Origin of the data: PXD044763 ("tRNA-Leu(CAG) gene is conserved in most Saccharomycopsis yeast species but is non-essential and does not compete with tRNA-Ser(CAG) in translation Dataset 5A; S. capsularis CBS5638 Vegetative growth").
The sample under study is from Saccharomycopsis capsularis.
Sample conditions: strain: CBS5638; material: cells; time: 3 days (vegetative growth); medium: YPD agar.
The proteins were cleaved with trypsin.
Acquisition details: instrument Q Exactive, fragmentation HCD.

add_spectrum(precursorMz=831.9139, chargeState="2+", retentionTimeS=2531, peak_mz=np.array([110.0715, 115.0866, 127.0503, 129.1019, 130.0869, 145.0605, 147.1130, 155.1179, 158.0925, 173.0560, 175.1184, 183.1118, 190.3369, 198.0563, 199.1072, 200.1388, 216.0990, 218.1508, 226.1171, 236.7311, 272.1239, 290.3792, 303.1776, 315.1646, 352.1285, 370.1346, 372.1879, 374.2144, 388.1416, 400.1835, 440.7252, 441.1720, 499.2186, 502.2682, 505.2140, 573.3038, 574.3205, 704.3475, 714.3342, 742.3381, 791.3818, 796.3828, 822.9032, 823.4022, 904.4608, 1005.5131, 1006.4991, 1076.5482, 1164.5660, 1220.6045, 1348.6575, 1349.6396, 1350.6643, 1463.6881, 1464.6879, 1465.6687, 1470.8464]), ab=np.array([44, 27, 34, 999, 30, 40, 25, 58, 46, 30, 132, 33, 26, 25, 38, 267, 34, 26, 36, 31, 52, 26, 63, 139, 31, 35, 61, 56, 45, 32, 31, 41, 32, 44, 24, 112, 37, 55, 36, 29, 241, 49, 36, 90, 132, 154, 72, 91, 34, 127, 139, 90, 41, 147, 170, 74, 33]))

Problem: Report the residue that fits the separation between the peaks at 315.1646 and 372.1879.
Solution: A difference of 57.0233 is observed; it matches glycine (G), residue mass 57.0215.

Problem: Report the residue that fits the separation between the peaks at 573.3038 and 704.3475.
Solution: Taking the difference yields 131.0437, in agreement with methionine (M), residue mass 131.0405.

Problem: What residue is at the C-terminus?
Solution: R, that is, arginine.

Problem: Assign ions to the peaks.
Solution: y1 +R 175.12, y3 +GA 303.18, y4 +A 374.21, y5 +Q 502.27, y6 +A 573.30, y7 +M 704.35, y8 +S 791.38, y9 +L 904.46, y10 +T 1005.51, y11 +A 1076.55, y13 +GS 1220.60, y15 +GA 1348.66, y16 +N[Deamidated] 1463.69, y17++ +K 796.38, b2 +AK 200.14, b3 +N[Deamidated] 315.16, b4 +G 372.19, y1-NH3 158.09, b2-NH3 183.11, b9-NH3 742.34, p-H2O++ 822.90, p-NH3++ 823.40, int(GS-H2O) 127.05, int(GS) 145.06, int(N[Deamidated]G) 173.06, int(AGS) 216.10, y16 iso1 1464.69

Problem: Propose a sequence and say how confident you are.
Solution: AKN[Deamidated]GAGSATLSMAQAGAR
Conf.: very high, 99%

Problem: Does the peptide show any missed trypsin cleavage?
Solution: 1 left uncut: after K2.